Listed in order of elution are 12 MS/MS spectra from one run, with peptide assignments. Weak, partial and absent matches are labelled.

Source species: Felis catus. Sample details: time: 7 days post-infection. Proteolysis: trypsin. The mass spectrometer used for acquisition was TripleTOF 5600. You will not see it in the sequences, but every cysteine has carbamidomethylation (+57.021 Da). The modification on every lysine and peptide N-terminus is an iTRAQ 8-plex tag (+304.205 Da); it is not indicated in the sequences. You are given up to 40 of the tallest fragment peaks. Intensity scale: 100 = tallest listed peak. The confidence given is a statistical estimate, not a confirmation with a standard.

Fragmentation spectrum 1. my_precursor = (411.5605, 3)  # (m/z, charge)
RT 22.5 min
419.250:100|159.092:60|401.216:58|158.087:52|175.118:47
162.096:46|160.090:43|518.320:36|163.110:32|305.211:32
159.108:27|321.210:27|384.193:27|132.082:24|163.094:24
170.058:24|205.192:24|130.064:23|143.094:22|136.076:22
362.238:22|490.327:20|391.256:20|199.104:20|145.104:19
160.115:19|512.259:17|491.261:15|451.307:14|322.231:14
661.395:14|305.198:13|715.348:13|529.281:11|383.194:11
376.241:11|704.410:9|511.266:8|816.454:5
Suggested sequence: NVWQPER
Conf.: 0.99
Competing matches: none in contention
Chemical formula: C48[13C]7H85N16[15N]O15 | Share of listed intensity explained: 43% | Bonds covered: 5 of 6 | Precursor neutral mass: 1231.660 Da | Residues the ladder does not order: P5-E6
Peak assignments:
| m/z | ion |
|---|---|
| 175.12 | y1 |
| 401.22 | y3 |
| 529.28 | y4 |
| 715.35 | y5 |
| 419.25 | b1 |
| 518.32 | b2 |
| 704.41 | b3 |
| 384.19 | y3-17 |
| 511.27 | y4-18 |
| 391.26 | a1 |
| 490.33 | a2 |
| 159.09 | W immonium |
| 305.21 | tag ion |

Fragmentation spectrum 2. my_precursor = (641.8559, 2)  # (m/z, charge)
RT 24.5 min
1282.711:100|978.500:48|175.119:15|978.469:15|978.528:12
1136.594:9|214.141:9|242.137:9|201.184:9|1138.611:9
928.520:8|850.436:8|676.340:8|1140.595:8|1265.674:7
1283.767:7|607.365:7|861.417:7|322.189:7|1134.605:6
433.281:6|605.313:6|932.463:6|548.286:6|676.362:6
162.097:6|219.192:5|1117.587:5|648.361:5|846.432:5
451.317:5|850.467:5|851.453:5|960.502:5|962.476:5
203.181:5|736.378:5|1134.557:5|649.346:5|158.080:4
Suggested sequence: GFSAEQIAR
Conf.: 0.60
Competing matches: QNEFSVVR 0.05; none of these 0.35
Another sequence also explains some of the peaks.
Precursor neutral mass: 1281.697 Da
Peak assignments (first sequence):
| m/z | ion |
|---|---|
| 175.12 | y1 |
| 1282.71 | prec |

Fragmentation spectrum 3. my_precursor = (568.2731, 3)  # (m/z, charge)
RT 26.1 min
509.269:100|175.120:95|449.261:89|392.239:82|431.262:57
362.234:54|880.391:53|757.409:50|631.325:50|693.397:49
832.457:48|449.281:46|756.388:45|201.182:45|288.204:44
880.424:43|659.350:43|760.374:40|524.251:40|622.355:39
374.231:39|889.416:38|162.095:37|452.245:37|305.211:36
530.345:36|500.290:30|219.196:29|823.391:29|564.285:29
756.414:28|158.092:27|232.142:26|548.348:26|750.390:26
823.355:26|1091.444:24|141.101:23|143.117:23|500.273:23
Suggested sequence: GSVSDEEMM(+15.99)ELR
Conf.: 0.75
Competing matches: GSVSDEEM(+15.99)MELR 0.15
Positional isomers that this scan does not fully resolve.
Precursor neutral mass: 1701.797 Da
Peak assignments (first sequence):
| m/z | ion |
|---|---|
| 175.12 | y1 |
| 288.20 | y2 |
| 564.29 | y4 |
| 362.23 | b1 |
| 449.26 | b2 |
| 750.39 | b5 |
| 158.09 | y1-17 |
| 631.33 | y5-64 |
| 431.26 | b2-18 |
| 305.21 | tag ion |

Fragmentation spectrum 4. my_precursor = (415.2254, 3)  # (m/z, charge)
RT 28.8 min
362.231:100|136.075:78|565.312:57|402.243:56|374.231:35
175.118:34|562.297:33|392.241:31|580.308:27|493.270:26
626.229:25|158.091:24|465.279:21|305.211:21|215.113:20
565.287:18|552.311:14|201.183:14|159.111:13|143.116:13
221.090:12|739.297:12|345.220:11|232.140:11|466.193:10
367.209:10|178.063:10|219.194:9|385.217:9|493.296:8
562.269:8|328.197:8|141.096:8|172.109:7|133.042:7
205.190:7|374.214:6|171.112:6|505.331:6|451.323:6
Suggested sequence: GMSVYGLGR
Conf.: 0.99
Competing matches: none in contention
Chemical formula: C47[13C]7H90N15[15N]O15S | Share of listed intensity explained: 71% | Bonds covered: 8 of 8 | Precursor neutral mass: 1242.654 Da | Residues the ladder does not order: none
Peak assignments:
| m/z | ion |
|---|---|
| 175.12 | y1 |
| 232.14 | y2 |
| 345.22 | y3 |
| 402.24 | y4 |
| 565.31 | y5 |
| 362.23 | b1 |
| 493.27 | b2 |
| 580.31 | b3 |
| 158.09 | y1-17 |
| 215.11 | y2-17 |
| 328.20 | y3-17 |
| 385.22 | y4-17 |
| 367.21 | y7-18^2+ |
| 562.30 | b3-18 |
| 465.28 | a2 |
| 552.31 | a3 |
| 143.12 | internal-GL-28 |
| 171.11 | internal-GL |
| 221.09 | internal-YG |
| 136.08 | Y immonium |
| 305.21 | tag ion |

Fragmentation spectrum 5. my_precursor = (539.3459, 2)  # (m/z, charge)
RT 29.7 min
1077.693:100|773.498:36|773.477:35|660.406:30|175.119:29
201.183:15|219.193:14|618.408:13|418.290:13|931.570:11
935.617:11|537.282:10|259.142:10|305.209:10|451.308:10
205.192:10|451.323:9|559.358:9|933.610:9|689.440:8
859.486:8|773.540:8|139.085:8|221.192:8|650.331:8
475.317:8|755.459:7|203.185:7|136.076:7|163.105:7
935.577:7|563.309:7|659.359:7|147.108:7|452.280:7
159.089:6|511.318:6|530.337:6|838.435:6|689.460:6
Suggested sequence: LTVALTR
Conf.: 0.98
Competing matches: none in contention
Chemical formula: C41[13C]7H88N13[15N]O13 | Share of listed intensity explained: 43% | Bonds covered: 5 of 6 | Precursor neutral mass: 1076.677 Da | Residues the ladder does not order: L5-T6
Peak assignments:
| m/z | ion |
|---|---|
| 175.12 | y1 |
| 559.36 | y5 |
| 660.41 | y6 |
| 418.29 | b1 |
| 618.41 | b3 |
| 689.44 | b4 |
| 259.14 | y2-17 |
| 530.34 | prec-18^2+ |
| 1077.69 | prec |
| 305.21 | tag ion |

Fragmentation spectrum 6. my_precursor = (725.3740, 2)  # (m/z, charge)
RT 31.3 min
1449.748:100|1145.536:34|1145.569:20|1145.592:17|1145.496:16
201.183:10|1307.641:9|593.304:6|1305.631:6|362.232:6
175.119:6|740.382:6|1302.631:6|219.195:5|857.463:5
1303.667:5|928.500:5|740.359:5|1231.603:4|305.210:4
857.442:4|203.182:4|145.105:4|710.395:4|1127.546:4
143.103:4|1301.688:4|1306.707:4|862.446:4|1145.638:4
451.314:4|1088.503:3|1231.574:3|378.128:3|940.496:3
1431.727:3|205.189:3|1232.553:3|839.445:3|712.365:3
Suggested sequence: GCAFVTFSTR
Conf.: 0.90
Competing matches: none in contention
Chemical formula: C57[13C]7H100N17[15N]O18S | Share of listed intensity explained: 42% | Bonds covered: 7 of 9 | Precursor neutral mass: 1448.733 Da | Residues the ladder does not order: F7-T9
Peak assignments:
| m/z | ion |
|---|---|
| 175.12 | y1 |
| 710.40 | y6 |
| 857.44 | y7 |
| 928.50 | y8 |
| 1088.50 | y9 |
| 362.23 | b1 |
| 593.30 | b3 |
| 740.36 | b4 |
| 839.45 | b5 |
| 940.50 | b6 |
| 1449.75 | prec |

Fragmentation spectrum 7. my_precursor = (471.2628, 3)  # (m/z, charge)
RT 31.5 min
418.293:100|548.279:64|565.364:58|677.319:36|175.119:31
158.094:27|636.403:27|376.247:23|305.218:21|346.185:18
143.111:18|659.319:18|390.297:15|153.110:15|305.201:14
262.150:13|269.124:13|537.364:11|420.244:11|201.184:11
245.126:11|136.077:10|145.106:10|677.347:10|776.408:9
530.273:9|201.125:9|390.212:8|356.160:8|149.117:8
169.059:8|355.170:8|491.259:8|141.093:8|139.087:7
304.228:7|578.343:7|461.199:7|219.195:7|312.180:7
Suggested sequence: IFAVEGTQSR
Conf.: 0.99
Competing matches: none in contention
Chemical formula: C55[13C]7H102N17[15N]O19 | Share of listed intensity explained: 61% | Bonds covered: 9 of 9 | Precursor neutral mass: 1410.767 Da | Residues the ladder does not order: none
Peak assignments:
| m/z | ion |
|---|---|
| 175.12 | y1 |
| 262.15 | y2 |
| 390.21 | y3 |
| 491.26 | y4 |
| 548.28 | y5 |
| 677.32 | y6 |
| 418.29 | b1 |
| 565.36 | b2 |
| 636.40 | b3 |
| 158.09 | y1-17 |
| 245.13 | y2-17 |
| 530.27 | y5-18 |
| 659.32 | y6-18 |
| 390.30 | a1 |
| 537.36 | a2 |

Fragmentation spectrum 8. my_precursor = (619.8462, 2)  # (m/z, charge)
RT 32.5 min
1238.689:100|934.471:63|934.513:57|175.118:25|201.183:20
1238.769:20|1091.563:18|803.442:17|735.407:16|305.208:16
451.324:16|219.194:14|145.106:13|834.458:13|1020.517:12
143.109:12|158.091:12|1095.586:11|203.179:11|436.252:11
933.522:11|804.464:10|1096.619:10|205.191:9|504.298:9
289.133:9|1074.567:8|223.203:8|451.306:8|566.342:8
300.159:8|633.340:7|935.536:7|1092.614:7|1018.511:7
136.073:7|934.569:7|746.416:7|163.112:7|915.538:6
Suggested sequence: MGIEVVMR
Conf.: 0.99
Competing matches: none in contention
Chemical formula: C46[13C]7H95N14[15N]O14S2 | Share of listed intensity explained: 38% | Bonds covered: 7 of 7 | Precursor neutral mass: 1237.678 Da | Residues the ladder does not order: none
Peak assignments:
| m/z | ion |
|---|---|
| 175.12 | y1 |
| 504.30 | y4 |
| 633.34 | y5 |
| 746.42 | y6 |
| 803.44 | y7 |
| 436.25 | b1 |
| 735.41 | b4 |
| 834.46 | b5 |
| 933.52 | b6 |
| 158.09 | y1-17 |
| 289.13 | y2-17 |
| 915.54 | b6-18 |
| 1238.69 | prec |

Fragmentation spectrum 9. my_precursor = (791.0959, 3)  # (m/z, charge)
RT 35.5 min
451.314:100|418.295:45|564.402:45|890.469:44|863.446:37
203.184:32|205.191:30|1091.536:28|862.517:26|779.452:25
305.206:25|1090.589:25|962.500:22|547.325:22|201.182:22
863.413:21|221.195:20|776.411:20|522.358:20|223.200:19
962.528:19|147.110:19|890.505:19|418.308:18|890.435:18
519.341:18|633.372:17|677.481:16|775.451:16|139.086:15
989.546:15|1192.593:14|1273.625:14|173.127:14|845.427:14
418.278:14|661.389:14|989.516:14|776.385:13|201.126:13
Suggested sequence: LQDDSVETVTSIEQAK
Conf.: 0.99
Competing matches: none in contention
Chemical formula: C87[13C]14H171N25[15N]2O37 | Share of listed intensity explained: 40% | Bonds covered: 10 of 15 | Precursor neutral mass: 2370.266 Da | Residues the ladder does not order: Q2-D3, V9-I12, E13-Q14
Peak assignments:
| m/z | ion |
|---|---|
| 451.31 | y1 |
| 522.36 | y2 |
| 779.45 | y4 |
| 418.30 | b1 |
| 661.39 | b3 |
| 776.41 | b4 |
| 863.45 | b5 |
| 962.50 | b6 |
| 1091.54 | b7 |
| 1192.59 | b8 |
| 962.53 | y6-17 |
| 845.43 | b5-18 |
| 633.37 | a3 |

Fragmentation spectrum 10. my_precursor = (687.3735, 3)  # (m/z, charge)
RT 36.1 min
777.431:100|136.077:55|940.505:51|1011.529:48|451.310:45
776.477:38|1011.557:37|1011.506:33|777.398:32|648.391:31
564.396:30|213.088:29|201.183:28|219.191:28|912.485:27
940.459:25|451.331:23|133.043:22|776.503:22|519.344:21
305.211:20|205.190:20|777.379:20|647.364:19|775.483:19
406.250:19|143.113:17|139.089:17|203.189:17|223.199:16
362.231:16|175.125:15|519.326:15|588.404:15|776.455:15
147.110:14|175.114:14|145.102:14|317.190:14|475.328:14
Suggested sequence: TIEEYAICPDLK
Conf.: 0.99
Competing matches: none in contention
Chemical formula: C78[13C]14H150N20[15N]2O28S | Share of listed intensity explained: 44% | Bonds covered: 8 of 11 | Precursor neutral mass: 2059.099 Da | Residues the ladder does not order: T1-I2, I7-C8, P9-D10
Peak assignments:
| m/z | ion |
|---|---|
| 451.31 | y1 |
| 564.40 | y2 |
| 776.48 | y4 |
| 519.34 | b2 |
| 648.39 | b3 |
| 777.43 | b4 |
| 940.51 | b5 |
| 1011.53 | b6 |
| 133.04 | C(cam) immonium |
| 136.08 | Y immonium |
| 305.21 | tag ion |

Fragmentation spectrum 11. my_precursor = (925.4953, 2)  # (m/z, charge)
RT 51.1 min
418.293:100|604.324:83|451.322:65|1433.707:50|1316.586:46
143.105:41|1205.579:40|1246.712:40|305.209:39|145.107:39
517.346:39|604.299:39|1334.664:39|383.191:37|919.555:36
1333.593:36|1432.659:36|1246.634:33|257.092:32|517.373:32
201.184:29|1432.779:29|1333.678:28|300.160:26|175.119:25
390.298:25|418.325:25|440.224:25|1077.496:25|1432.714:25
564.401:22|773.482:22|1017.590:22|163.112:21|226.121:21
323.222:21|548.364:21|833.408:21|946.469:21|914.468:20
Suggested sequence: LVQQMLNDFGPQR
Conf.: 0.99
Competing matches: none in contention
Chemical formula: C74[13C]7H132N23[15N]O23S | Share of listed intensity explained: 38% | Bonds covered: 8 of 12 | Precursor neutral mass: 1848.976 Da | Residues the ladder does not order: N7-D8, F9-Q12
Peak assignments:
| m/z | ion |
|---|---|
| 175.12 | y1 |
| 604.32 | y5 |
| 946.47 | y8 |
| 1077.50 | y9 |
| 1205.58 | y10 |
| 1432.71 | y12 |
| 418.29 | b1 |
| 517.37 | b2 |
| 773.48 | b4 |
| 1017.59 | b6 |
| 440.22 | y4-17 |
| 1316.59 | y11-17 |
| 1432.78 | b10-18 |
| 390.30 | a1 |

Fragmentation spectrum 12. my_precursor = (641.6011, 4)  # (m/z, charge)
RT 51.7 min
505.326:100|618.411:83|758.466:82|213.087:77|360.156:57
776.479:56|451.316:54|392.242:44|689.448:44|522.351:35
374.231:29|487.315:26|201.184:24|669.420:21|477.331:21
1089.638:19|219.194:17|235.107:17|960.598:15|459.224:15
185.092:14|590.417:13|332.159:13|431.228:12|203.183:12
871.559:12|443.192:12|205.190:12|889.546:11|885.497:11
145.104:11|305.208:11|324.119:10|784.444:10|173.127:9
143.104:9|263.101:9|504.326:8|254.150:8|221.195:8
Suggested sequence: SLLASLAEPDFVMTDFAK
Conf.: 0.99
Competing matches: none in contention
Chemical formula: C103[13C]14H187N25[15N]2O34S | Share of listed intensity explained: 82% | Bonds covered: 12 of 17 | Precursor neutral mass: 2562.375 Da | Residues the ladder does not order: L6-A7, P9-M13
Peak assignments:
| m/z | ion |
|---|---|
| 451.32 | y1 |
| 522.35 | y2 |
| 669.42 | y3 |
| 784.44 | y4 |
| 885.50 | y5 |
| 392.24 | b1 |
| 505.33 | b2 |
| 618.41 | b3 |
| 689.45 | b4 |
| 776.48 | b5 |
| 960.60 | b7 |
| 1089.64 | b8 |
| 487.32 | b2-18 |
| 758.47 | b5-18 |
| 871.56 | b6-18 |
| 477.33 | a2 |
| 590.42 | a3 |
| 185.09 | internal-PD-28 |
| 213.09 | internal-PD |
| 235.11 | internal-DF-28 |
| 263.10 | internal-DF |
| 332.16 | internal-VMT |
| 360.16 | internal-PDF |
| 459.22 | internal-PDFV |
| 305.21 | tag ion |